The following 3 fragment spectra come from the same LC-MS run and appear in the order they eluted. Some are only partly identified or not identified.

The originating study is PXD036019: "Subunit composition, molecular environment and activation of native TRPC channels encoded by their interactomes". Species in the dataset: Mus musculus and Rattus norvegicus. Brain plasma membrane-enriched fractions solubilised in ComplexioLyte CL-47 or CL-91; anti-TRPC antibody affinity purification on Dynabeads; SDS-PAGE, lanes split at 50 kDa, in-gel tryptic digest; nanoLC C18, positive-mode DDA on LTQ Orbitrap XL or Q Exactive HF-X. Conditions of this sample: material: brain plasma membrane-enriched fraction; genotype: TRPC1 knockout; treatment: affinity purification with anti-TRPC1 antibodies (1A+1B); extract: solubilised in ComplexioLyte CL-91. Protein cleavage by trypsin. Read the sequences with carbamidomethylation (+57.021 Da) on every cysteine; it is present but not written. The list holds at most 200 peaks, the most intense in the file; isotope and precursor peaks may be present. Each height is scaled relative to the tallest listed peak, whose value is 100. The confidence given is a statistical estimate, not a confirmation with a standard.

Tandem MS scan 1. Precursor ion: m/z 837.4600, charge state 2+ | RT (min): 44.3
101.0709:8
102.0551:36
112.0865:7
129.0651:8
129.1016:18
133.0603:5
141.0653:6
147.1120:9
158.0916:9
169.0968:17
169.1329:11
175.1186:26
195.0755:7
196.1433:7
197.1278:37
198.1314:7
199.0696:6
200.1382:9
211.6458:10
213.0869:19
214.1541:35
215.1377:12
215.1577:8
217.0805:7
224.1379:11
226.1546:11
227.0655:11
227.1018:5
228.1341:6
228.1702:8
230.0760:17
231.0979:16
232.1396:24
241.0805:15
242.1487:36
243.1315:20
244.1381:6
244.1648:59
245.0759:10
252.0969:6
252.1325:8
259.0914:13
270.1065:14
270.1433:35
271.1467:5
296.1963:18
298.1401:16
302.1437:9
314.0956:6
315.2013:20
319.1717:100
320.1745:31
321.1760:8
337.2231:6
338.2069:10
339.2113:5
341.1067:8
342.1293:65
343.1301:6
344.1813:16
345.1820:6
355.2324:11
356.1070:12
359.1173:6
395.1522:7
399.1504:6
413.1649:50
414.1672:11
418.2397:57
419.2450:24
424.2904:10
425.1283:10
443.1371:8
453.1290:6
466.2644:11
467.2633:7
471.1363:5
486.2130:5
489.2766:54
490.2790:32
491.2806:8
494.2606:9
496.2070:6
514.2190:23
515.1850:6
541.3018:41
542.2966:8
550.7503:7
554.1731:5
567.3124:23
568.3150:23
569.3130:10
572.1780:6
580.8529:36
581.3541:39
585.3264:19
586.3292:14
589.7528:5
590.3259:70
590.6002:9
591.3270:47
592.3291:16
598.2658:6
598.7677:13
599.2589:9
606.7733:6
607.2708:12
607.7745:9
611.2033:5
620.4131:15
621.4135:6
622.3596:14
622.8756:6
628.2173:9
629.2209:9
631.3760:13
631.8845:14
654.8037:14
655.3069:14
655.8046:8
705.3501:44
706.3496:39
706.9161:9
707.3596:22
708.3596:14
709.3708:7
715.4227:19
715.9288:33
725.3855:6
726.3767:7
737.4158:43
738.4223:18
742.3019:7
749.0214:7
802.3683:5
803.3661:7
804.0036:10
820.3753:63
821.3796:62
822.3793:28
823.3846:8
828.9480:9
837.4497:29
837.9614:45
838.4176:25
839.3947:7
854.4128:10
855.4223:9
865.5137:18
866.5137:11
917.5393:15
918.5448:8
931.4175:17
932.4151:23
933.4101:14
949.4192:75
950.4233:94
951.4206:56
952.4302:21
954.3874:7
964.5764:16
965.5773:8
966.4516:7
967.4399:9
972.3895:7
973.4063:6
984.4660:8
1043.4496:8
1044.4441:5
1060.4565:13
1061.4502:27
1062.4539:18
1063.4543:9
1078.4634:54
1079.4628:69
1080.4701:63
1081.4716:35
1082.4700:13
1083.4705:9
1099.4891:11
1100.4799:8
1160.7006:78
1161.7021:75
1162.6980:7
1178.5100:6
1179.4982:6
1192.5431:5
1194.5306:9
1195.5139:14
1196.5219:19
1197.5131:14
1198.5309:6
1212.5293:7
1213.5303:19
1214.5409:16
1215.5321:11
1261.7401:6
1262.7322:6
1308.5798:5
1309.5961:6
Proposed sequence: (+27.99)-TDPATPVVKPVPEAPK
Est. probability: 0.85
Explained intensity: 30%; Order not fixed by the main ion series: T1-D2, P6-V7, P10-V11, P12-E13
Fragment assignments: 102.0551 a1, 129.1016 y1-H2O, 147.1120 y1, 217.0805 a2, 226.1546 y2-H2O, 227.0655 b2-H2O, 244.1648 y2, 245.0759 b2, 252.1325 int(PAT-H2O), 270.1433 int(PAT), 271.1467 int(PAT) isotope, 296.1963 int(PVV), 298.1401 int(PEA), 315.2013 y3, 342.1293 b3, 343.1301 b3 isotope, 395.1522 b4-H2O, 413.1649 b4, 414.1672 b4 isotope, 424.2904 int(PVVK), 466.2644 int(PATPV), 467.2633 int(PATPV) isotope, 494.2606 int(PVPEA), 496.2070 b5-H2O, 541.3018 y5, 542.2966 y5 isotope, 567.3124 b11^2+, 580.8529 y11^2+, 581.3541 y11^2+ isotope, 620.4131 int(PVVKPV), 621.4135 int(PVVKPV) isotope, 622.3596 y6-H2O, 631.3760 y12^2+, 631.8845 y12^2+ isotope, 715.4227 y14^2+, 715.9288 y14^2+ isotope, 737.4158 y7, 738.4223 y7 isotope, 828.9480 parent-NH3^2+, 837.4497 parent^2+, 837.9614 parent^2+ isotope, 865.5137 y8, 866.5137 y8 isotope, 964.5764 y9, 965.5773 y9 isotope, 1160.7006 y11, 1161.7021 y11 isotope, 1162.6980 y11 2nd isotope, 1261.7401 y12, 1262.7322 y12 isotope

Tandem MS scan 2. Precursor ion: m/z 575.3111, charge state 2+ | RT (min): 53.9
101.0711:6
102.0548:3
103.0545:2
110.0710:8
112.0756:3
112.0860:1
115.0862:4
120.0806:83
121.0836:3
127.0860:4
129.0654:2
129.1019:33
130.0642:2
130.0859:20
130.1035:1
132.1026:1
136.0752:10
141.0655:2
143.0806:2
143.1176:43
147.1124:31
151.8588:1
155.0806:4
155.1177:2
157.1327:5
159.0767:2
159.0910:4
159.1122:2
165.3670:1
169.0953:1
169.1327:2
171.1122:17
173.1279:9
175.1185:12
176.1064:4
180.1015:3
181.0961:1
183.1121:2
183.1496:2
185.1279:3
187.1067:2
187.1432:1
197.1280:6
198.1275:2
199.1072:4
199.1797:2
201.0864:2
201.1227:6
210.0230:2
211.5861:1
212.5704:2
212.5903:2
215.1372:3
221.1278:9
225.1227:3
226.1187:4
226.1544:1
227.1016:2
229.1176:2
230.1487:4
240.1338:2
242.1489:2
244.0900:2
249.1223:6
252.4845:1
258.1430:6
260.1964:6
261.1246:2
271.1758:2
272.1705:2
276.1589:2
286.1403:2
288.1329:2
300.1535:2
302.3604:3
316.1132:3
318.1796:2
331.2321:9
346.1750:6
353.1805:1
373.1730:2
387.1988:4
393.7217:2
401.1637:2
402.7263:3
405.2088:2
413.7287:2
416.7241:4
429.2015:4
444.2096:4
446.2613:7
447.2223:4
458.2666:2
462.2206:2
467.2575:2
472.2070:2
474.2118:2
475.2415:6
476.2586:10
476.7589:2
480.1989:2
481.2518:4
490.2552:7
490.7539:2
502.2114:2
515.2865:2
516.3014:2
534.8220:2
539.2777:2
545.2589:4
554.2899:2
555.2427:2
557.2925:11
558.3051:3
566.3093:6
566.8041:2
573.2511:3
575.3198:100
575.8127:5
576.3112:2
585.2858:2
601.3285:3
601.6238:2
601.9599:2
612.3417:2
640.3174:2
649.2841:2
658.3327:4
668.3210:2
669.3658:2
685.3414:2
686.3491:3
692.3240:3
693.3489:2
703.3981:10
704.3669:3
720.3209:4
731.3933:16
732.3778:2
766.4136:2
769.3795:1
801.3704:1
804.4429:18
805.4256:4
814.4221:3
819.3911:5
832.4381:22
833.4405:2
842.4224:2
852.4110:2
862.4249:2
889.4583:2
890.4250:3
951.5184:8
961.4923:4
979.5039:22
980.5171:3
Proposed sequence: unidentified

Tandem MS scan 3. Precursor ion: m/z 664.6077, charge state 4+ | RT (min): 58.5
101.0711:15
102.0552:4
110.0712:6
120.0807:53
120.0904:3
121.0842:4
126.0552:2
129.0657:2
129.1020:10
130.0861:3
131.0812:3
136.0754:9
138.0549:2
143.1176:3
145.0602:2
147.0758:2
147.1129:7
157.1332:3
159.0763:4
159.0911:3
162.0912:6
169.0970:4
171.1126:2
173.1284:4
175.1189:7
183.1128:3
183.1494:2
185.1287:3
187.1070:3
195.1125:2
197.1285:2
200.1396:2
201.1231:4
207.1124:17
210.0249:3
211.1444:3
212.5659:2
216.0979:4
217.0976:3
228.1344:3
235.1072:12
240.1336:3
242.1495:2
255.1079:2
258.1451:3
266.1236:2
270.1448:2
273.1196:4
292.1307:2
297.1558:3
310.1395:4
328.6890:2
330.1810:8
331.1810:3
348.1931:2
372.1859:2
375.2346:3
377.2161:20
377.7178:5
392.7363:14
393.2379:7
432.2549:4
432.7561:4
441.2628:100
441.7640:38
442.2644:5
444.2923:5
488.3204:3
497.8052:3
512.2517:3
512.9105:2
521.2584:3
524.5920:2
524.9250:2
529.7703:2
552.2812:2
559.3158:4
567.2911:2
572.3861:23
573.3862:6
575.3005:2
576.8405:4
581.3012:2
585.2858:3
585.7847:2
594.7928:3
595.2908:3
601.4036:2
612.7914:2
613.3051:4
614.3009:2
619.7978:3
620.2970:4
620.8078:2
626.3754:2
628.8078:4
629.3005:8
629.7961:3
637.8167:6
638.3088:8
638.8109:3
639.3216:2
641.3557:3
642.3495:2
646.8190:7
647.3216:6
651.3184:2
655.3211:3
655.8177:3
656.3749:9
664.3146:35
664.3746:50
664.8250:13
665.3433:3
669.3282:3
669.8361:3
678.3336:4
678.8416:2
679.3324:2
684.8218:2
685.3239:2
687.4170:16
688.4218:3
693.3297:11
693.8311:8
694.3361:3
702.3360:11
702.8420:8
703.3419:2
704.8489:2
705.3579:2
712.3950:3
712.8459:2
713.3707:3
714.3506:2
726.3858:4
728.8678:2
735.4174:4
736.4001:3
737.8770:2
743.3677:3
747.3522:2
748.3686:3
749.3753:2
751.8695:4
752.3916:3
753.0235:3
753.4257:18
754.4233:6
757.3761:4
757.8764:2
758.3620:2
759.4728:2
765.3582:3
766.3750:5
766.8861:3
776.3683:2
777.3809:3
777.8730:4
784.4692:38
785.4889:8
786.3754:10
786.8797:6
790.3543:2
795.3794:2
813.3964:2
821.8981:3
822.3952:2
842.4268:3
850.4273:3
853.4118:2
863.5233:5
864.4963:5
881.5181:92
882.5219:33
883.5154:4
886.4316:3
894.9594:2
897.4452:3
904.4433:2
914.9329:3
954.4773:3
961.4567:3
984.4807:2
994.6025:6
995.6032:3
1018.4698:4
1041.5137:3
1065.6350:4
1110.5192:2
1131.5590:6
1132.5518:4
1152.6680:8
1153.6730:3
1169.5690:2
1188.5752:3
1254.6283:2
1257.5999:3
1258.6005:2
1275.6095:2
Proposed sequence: FSLYQHQGGLGSQVSALPPN(+0.98)GLVRK via the M+1 peak
Est. probability: 0.70
Fragment assignments: 101.0711 imm Q, 110.0712 imm H, 120.0807 imm F, 121.0842 imm F isotope, 129.1020 y1-H2O, 130.0861 y1-NH3, 131.0812 int(SA-CO), 136.0754 imm Y, 143.1176 int(GL-CO), 145.0602 int(GS), 147.1129 y1, 157.1332 int(AL-CO), 159.0763 int(SA), 169.0970 int(VS-H2O), 171.1126 int(GL), 173.1284 int(SL-CO), 183.1128 int(SL-H2O), 183.1494 int(LP-CO), 185.1287 int(AL), 187.1070 int(VS), 195.1125 int(PP), 200.1396 int(QV-CO), 201.1231 int(SL), 207.1124 a2, 211.1444 int(LP), 216.0979 int(SQ), 217.0976 b2-H2O, 228.1344 int(QV), 235.1072 b2, 240.1336 int(LGS-H2O), 255.1079 int(GSQ-H2O), 258.1451 int(LGS), 266.1236 int(QH), 273.1196 int(GSQ), 292.1307 int(YQ), 310.1395 int(PPN(+0.98)), 330.1810 b3-H2O, 331.1810 b3-H2O isotope, 348.1931 b3, 372.1859 int(GSQV), 392.7363 y7^2+, 393.2379 y7^2+ isotope, 441.2628 y8^2+, 441.7640 y8^2+ isotope, 442.2644 y8^2+ 2nd isotope, 497.8052 y9^2+, 572.3861 y5, 573.3862 y5 isotope, 576.8405 y11^2+, 594.7928 b11^2+, 595.2908 b11^2+ isotope, 626.3754 y12^2+, 629.3005 b12-H2O^2+, 629.7961 b12-H2O^2+ isotope, 638.3088 b12^2+, 638.8109 b12^2+ isotope, 639.3216 b12^2+ 2nd isotope, 687.4170 y6, 688.4218 y6 isotope, 693.3297 b13-H2O^2+, 693.8311 b13-H2O^2+ isotope, 694.3361 b13-H2O^2+ 2nd isotope, 702.3360 b13^2+, 702.8420 b13^2+ isotope, 703.3419 b13^2+ 2nd isotope, 748.3686 a6, 749.3753 a6 isotope, 751.8695 b14^2+, 753.4257 y15-H2O^2+, 758.3620 b6-H2O, 776.3683 b6, 777.3809 b6 isotope, 784.4692 y7, 786.3754 b15-H2O^2+, 786.8797 b15-H2O^2+ isotope, 795.3794 b15^2+, 821.8981 b16-H2O^2+, 822.3952 b16-H2O^2+ isotope, 864.4963 y8-NH3, 881.5181 y8, 882.5219 y8 isotope, 883.5154 y8 2nd isotope, 961.4567 b8, 994.6025 y9, 995.6032 y9 isotope, 1018.4698 b9, 1065.6350 y10, 1131.5590 b10, 1132.5518 b10 isotope, 1152.6680 y11, 1153.6730 y11 isotope, 1188.5752 b11, 1257.5999 b12-H2O, 1258.6005 b12-H2O isotope, 1275.6095 b12